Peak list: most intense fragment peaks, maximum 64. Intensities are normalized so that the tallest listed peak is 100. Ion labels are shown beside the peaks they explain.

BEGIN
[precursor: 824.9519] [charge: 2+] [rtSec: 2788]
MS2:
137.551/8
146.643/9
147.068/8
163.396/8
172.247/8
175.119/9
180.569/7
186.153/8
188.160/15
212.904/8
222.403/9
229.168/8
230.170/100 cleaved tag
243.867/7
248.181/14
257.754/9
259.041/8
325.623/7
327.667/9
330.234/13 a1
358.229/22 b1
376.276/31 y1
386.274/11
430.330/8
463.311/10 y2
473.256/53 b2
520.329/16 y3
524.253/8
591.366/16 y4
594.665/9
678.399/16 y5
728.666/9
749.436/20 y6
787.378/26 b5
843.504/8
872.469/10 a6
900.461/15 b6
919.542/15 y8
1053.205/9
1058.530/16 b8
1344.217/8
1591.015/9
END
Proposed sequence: [TMT6plex]-QDQEGLASAGSK[TMT6plex] (confidence 0.99)
Modified residues: a TMT 6/10/11-plex tag on the N-terminus and a TMT 6/10/11-plex tag on K12
Calculated monoisotopic mass: 1647.8834 Da
Error: +3.6 ppm
Matched intensity: 61%
Protein match: Family with sequence similarity 171, member A1 (Fam171a1, A2ATK9)
Location: 501-512
Stretches of unproven order: Q3-E4

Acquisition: Taxon: Mus musculus. Conditions of this sample: material: spinal cord, Triton X-100 insoluble fraction; extract: 0.5% Triton X-100 insoluble fraction. enzyme=trypsin. Source instrument: Orbitrap Fusion Lumos.